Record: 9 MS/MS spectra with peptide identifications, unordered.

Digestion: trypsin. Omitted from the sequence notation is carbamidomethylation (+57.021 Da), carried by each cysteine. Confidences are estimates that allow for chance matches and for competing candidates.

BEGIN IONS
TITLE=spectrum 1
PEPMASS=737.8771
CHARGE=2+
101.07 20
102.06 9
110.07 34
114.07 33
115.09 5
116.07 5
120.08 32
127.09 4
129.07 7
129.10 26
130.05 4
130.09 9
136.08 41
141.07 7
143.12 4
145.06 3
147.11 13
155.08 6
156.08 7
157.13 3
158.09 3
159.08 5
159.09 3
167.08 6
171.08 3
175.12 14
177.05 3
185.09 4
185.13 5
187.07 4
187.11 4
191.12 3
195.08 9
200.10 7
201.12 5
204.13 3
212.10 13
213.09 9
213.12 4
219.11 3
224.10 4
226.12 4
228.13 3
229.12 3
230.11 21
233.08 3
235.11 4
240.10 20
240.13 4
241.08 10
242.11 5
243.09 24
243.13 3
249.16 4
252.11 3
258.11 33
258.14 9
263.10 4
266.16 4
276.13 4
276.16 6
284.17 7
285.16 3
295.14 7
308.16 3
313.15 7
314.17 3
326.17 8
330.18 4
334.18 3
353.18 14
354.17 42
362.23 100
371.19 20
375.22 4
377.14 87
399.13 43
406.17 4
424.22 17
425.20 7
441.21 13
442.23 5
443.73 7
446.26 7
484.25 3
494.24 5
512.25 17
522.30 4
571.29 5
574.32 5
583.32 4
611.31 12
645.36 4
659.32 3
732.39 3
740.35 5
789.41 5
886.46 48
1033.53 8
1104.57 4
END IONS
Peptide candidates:
1) QELAFPGSAQAVEK (high)
Formula: C65H103N17O22
Theoretical neutral mass: 1473.7464 Da
Precursor error: -4.5 ppm
Bonds covered: 12 of 13
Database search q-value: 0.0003
Cleavage: one end was not made by the enzyme
Stretches of unproven order: Q1-E2
What each peak is: 101.07 [a1]; 102.06 [E immonium]; 120.08 [F immonium]; 129.10 [y1-H2O]; 130.09 [y1-NH3]; 147.11 [y1]; 224.10 [int. PGS-H2O]; 230.11 [a2]; 240.10 [b2-H2O]; 241.08 [b2-NH3]; 242.11 [int. PGS]; 258.11 [b2]; 258.14 [y2-H2O]; 276.16 [y2]; 313.15 [int. PGSA]; 314.17 [int. ELA]; 353.18 [b3-H2O]; 354.17 [b3-NH3]; 371.19 [b3]; 375.22 [y3]; 424.22 [b4-H2O]; 425.20 [b4-NH3]; 441.21 [int. PGSAQ]; 443.73 [y9^2]; 446.26 [y4]; 512.25 [int. PGSAQA]; 571.29 [b5-H2O]; 574.32 [y5]; 645.36 [y6]; 732.39 [y7]; 789.41 [y8]; 886.46 [y9]; 1033.53 [y10]; 1104.57 [y11]

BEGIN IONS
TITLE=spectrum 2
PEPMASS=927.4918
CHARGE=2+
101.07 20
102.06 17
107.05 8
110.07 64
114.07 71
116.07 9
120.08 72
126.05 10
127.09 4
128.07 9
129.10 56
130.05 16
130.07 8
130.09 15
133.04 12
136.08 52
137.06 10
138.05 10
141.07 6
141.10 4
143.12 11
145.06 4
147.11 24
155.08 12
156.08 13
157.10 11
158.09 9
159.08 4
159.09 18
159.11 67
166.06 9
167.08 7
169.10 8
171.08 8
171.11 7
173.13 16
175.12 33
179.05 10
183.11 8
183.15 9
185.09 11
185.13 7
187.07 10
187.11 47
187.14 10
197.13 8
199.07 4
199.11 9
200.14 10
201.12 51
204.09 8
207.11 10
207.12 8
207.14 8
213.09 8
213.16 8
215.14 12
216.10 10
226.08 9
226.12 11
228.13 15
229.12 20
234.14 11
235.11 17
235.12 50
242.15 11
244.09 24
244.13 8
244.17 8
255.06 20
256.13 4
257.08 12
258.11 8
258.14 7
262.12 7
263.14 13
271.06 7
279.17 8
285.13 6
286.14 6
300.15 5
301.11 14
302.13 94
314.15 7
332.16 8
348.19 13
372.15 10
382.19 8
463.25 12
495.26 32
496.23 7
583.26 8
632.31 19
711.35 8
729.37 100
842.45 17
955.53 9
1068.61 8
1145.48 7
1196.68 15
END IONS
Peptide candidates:
1) SVDINEGALLLPHFNSK (high)
Formula: C83H132N22O26
Theoretical neutral mass: 1852.9683 Da
Precursor error: +0.4 ppm
Bonds covered: 12 of 16
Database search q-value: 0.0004
Cleavage: one end was not made by the enzyme
Stretches of unproven order: S1-V2, I4-E6, G7-A8
What each peak is: 102.06 [E immonium]; 110.07 [H immonium]; 120.08 [F immonium]; 129.10 [y1-H2O]; 130.09 [y1-NH3]; 147.11 [y1]; 159.11 [a2]; 169.10 [b2-H2O]; 187.11 [b2]; 234.14 [y2]; 242.15 [int. GAL]; 258.11 [int. EGA]; 301.11 [int. NEG]; 302.13 [b3]; 348.19 [y3]; 372.15 [int. NEGA]; 382.19 [int. PHF]; 495.26 [y4]; 496.23 [int. PHFN]; 583.26 [int. PHFNS]; 632.31 [y5]; 711.35 [y6-H2O]; 729.37 [y6]; 842.45 [y7]; 955.53 [y8]; 1068.61 [y9]; 1196.68 [y11]

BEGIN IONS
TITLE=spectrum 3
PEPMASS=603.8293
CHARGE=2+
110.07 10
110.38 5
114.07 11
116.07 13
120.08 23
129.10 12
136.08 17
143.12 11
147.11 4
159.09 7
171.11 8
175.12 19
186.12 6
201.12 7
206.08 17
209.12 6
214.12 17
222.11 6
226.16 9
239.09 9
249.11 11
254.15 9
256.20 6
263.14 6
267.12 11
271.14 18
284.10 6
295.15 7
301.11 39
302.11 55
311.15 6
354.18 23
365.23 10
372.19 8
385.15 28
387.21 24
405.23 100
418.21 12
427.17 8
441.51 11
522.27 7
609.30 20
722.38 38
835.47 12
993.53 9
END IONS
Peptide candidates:
1) (+43.01)-GIGTIISSPYR (fairly high)
Formula: C53H87N15O17
Theoretical neutral mass: 1205.6404 Da
Precursor error: +3.0 ppm
Bonds covered: 7 of 10
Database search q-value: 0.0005
Stretches of unproven order: G1-I2, S8-Y10
What each peak is: 136.08 [Y immonium]; 175.12 [y1]; 186.12 [a2]; 214.12 [b2]; 271.14 [b3]; 354.18 [b4-H2O]; 372.19 [b4]; 418.21 [y3-NH3]; 522.27 [y4]; 609.30 [y5]; 722.38 [y6]; 835.47 [y7]; 993.53 [y9]

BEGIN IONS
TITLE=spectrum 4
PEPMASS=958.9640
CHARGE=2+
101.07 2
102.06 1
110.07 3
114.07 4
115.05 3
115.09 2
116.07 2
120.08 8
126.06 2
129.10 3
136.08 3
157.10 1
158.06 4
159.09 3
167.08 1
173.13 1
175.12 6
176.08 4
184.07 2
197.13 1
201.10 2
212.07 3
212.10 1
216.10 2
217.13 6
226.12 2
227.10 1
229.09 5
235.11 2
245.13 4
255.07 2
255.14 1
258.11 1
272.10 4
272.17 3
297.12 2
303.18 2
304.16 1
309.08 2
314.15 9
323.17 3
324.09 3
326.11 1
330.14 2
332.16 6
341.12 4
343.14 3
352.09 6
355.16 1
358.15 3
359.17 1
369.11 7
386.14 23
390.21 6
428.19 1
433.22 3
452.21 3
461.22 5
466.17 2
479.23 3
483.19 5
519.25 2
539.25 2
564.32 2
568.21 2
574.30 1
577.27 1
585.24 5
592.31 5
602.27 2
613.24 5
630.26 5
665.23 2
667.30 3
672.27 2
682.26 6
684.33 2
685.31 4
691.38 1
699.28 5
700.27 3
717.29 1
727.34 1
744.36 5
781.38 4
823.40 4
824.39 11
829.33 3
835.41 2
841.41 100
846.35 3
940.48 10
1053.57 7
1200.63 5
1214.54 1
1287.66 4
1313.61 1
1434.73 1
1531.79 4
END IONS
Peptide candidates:
1) (+43.01)-NNNPFSFLVPPQESQR (fairly high)
Formula: C84H125N25O27
Theoretical neutral mass: 1915.9177 Da
Precursor error: -2.2 ppm
Bonds covered: 14 of 15
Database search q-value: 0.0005
Stretches of unproven order: P11-Q12
What each peak is: 101.07 [Q immonium]; 102.06 [E immonium]; 120.08 [F immonium]; 158.06 [b1]; 175.12 [y1]; 197.13 [int. VP]; 201.10 [int. NN-CO]; 212.10 [int. NP]; 216.10 [int. SQ]; 217.13 [int. PF-CO]; 226.12 [int. PQ]; 229.09 [int. NN]; 235.11 [int. FS]; 245.13 [int. PF]; 255.07 [b2-NH3]; 258.11 [int. QE]; 272.10 [b2]; 303.18 [y2]; 314.15 [int. PFS-H2O]; 323.17 [int. PPQ]; 332.16 [int. PFS]; 355.16 [int. PQE]; 358.15 [a3]; 359.17 [int. NPF]; 369.11 [b3-NH3]; 386.14 [b3]; 390.21 [y3]; 452.21 [int. PPQE]; 466.17 [b4-NH3]; 479.23 [int. PFSF]; 483.19 [b4]; 519.25 [y4]; 539.25 [int. PPQES]; 592.31 [y10-NH3^2]; 602.27 [a5]; 613.24 [b5-NH3]; 630.26 [b5]; 667.30 [int. PPQESQ]; 691.38 [int. PFSFLV]; 699.28 [b6-H2O]; 700.27 [b6-NH3]; 717.29 [b6]; 727.34 [y6-NH3]; 744.36 [y6]; 824.39 [y7-NH3]; 841.41 [y7]; 846.35 [b7-H2O]; 940.48 [y8]; 1053.57 [y9]; 1200.63 [y10]; 1287.66 [y11]; 1434.73 [y12]; 1531.79 [y13]

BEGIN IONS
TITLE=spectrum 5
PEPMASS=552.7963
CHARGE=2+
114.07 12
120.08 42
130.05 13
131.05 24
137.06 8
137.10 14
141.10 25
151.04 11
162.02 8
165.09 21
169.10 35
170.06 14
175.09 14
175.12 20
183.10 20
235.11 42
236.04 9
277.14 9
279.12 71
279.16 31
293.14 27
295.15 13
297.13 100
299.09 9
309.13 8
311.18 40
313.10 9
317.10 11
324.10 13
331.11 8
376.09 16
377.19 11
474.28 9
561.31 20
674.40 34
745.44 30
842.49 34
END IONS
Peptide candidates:
1) DFPALSWLR (high)
Formula: C53H77N13O13
Theoretical neutral mass: 1103.5764 Da
Precursor error: +1.5 ppm
Bonds covered: 6 of 8
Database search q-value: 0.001
Cleavage: one end was not made by the enzyme
Stretches of unproven order: D1-F2, W7-L8
What each peak is: 120.08 [F immonium]; 175.12 [y1]; 235.11 [a2]; 474.28 [y3]; 561.31 [y4]; 674.40 [y5]; 745.44 [y6]; 842.49 [y7]

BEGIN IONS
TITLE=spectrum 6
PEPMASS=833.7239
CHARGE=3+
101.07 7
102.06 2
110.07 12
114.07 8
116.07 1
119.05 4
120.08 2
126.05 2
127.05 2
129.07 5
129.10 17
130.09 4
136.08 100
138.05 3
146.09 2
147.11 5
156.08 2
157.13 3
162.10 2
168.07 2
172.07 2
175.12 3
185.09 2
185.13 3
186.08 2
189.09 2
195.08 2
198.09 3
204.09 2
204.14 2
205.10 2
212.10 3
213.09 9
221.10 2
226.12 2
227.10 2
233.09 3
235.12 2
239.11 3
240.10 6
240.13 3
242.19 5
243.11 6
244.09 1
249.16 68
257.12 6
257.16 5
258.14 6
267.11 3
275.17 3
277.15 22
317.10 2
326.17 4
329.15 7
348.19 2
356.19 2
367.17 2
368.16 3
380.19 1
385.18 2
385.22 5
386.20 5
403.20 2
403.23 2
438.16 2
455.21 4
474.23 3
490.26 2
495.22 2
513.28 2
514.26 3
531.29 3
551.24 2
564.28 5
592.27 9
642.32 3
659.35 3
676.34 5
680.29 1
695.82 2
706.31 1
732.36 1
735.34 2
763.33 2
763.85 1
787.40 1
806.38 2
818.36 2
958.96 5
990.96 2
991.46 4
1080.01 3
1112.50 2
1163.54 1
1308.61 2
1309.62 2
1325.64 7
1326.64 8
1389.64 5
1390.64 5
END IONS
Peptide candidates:
1) YLAGNPDIEHPETM(+15.99)QQQQQQK (high)
Formula: C105H163N31O38S
Theoretical neutral mass: 2498.1496 Da
Precursor error: +0.1 ppm
Bonds covered: 12 of 20
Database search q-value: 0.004
Cleavage: one end was not made by the enzyme
Stretches of unproven order: Y1-L2, G4-N5, P6-E9, P11-E12, T13-Q15
What each peak is: 101.07 [Q immonium]; 102.06 [E immonium]; 110.07 [H immonium]; 129.07 [int. AG]; 129.10 [y1-H2O]; 130.09 [y1-NH3]; 136.08 [Y immonium]; 147.11 [y1]; 157.13 [int. LA-CO]; 172.07 [int. GN]; 185.09 [int. PD-CO]; 185.13 [int. LA]; 212.10 [int. NP]; 213.09 [int. PD]; 227.10 [int. PE]; 235.12 [int. HP]; 239.11 [int. EH-CO]; 243.11 [int. AGN]; 249.16 [a2]; 257.12 [int. QQ]; 257.16 [y2-H2O]; 258.14 [y2-NH3]; 267.11 [int. EH]; 275.17 [y2]; 277.15 [b2]; 326.17 [int. PDI]; 348.19 [b3]; 356.19 [int. LAGN]; 380.19 [int. IEH]; 385.18 [int. QQQ]; 385.22 [y3-H2O]; 386.20 [y3-NH3]; 403.23 [y3]; 455.21 [int. PDIE]; 495.22 [int. DIEH]; 513.28 [y4-H2O]; 514.26 [y4-NH3]; 531.29 [y4]; 592.27 [int. PDIEH]; 642.32 [y5-NH3]; 659.35 [y5]; 763.85 [y12^2]; 787.40 [y6]; 958.96 [y16-CH4SO^2]; 990.96 [y16^2]; 991.46 [y16^2 isotope]; 1163.54 [y9]; 1325.64 [y11-CH4SO]; 1326.64 [y11-CH4SO isotope]; 1389.64 [y11]; 1390.64 [y11 isotope]

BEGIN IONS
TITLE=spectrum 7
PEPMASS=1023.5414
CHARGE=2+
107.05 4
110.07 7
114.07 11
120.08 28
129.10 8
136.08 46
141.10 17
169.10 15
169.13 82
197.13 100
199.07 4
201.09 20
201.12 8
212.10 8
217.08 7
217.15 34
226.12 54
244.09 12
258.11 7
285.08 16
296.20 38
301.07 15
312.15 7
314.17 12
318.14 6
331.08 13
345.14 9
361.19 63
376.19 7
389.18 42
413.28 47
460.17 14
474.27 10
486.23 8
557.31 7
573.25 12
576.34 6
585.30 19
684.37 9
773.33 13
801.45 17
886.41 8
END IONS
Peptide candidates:
1) AELSEQDIFVIPAGYPVVV (fairly high)
Formula: C96H148N20O29
Theoretical neutral mass: 2045.0721 Da
Precursor error: -1.9 ppm
Bonds covered: 8 of 18
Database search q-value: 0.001
Cleavage: one end was not made by the enzyme
Stretches of unproven order: A1-E2, S4-D7, F9-I11, P12-G14, P16-V17
What each peak is: 120.08 [F immonium]; 136.08 [Y immonium]; 201.09 [b2]; 217.15 [y2]; 226.12 [int. PAG]; 296.20 [int. PVV]; 314.17 [b3]; 318.14 [int. GYP]; 345.14 [int. SEQ]; 376.19 [int. DIF]; 389.18 [int. PAGY]; 413.28 [y4]; 460.17 [int. SEQD]; 486.23 [int. PAGYP]; 576.34 [y5]; 585.30 [int. PAGYPV]; 773.33 [b7]; 801.45 [y8]; 886.41 [b8]

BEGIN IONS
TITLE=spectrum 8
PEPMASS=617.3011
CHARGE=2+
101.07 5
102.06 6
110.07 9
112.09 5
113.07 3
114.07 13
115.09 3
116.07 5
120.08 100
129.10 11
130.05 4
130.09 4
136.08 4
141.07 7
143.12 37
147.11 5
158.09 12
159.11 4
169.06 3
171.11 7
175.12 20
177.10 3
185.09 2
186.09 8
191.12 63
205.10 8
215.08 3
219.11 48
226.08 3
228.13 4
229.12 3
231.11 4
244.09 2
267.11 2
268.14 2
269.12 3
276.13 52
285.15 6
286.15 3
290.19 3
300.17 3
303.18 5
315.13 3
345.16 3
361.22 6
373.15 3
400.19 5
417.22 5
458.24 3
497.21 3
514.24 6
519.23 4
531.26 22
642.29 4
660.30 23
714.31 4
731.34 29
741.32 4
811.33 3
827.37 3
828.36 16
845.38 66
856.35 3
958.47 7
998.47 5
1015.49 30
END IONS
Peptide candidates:
1) AFGINAENNQR (high)
Formula: C51H80N18O18
Theoretical neutral mass: 1232.5898 Da
Precursor error: -1.7 ppm
Bonds covered: 9 of 10
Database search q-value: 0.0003
Cleavage: one end was not made by the enzyme
Stretches of unproven order: A1-F2
What each peak is: 101.07 [Q immonium]; 102.06 [E immonium]; 112.09 [R-NH3 immonium]; 120.08 [F immonium]; 143.12 [int. GI-CO]; 158.09 [y1-NH3]; 171.11 [int. GI]; 175.12 [y1]; 177.10 [int. FG-CO]; 186.09 [int. NA]; 191.12 [a2]; 205.10 [int. FG]; 219.11 [b2]; 226.08 [int. EN-H2O]; 228.13 [int. IN]; 244.09 [int. EN]; 276.13 [b3]; 285.15 [int. GIN]; 286.15 [y2-NH3]; 303.18 [y2]; 315.13 [int. NAE]; 400.19 [y3-NH3]; 417.22 [y3]; 514.24 [y4-NH3]; 531.26 [y4]; 642.29 [y5-H2O]; 660.30 [y5]; 714.31 [y6-NH3]; 731.34 [y6]; 827.37 [y7-H2O]; 828.36 [y7-NH3]; 845.38 [y7]; 958.47 [y8]; 998.47 [y9-NH3]; 1015.49 [y9]

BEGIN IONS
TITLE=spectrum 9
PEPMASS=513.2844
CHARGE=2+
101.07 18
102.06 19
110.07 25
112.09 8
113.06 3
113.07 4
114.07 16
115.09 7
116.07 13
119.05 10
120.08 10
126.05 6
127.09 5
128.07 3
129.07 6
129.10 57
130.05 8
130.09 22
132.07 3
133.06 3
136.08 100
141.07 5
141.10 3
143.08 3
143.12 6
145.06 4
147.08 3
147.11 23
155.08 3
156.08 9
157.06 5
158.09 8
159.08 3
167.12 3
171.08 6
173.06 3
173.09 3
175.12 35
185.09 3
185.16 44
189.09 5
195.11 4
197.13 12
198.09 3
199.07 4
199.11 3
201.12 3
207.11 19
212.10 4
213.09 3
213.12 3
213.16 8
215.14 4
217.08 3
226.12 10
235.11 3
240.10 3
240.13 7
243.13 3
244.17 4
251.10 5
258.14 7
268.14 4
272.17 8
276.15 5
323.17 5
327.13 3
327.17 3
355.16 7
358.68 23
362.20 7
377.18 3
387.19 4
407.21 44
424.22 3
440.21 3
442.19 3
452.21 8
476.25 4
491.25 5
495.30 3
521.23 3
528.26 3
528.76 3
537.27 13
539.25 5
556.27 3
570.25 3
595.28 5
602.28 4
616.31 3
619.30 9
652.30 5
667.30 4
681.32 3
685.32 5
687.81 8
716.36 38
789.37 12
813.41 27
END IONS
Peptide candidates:
1) LVPPQESQK (high)
Formula: C45H76N12O15
Theoretical neutral mass: 1024.5553 Da
Precursor error: -1.0 ppm
Bonds covered: 6 of 8
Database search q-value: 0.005
Cleavage: one end was not made by the enzyme
Stretches of unproven order: L1-V2, S7-Q8
What each peak is: 101.07 [Q immonium]; 102.06 [E immonium]; 129.10 [y1-H2O]; 130.09 [y1-NH3]; 147.11 [y1]; 185.16 [a2]; 213.16 [b2]; 258.14 [y2-NH3]; 323.17 [int. PPQ]; 355.16 [int. PQE]; 358.68 [y6^2]; 362.20 [y3]; 407.21 [y7^2]; 442.19 [int. PQES]; 452.21 [int. PPQE]; 491.25 [y4]; 539.25 [int. PPQES]; 570.25 [int. PQESQ]; 602.28 [y5-NH3]; 619.30 [y5]; 667.30 [int. PPQESQ]; 716.36 [y6]; 813.41 [y7]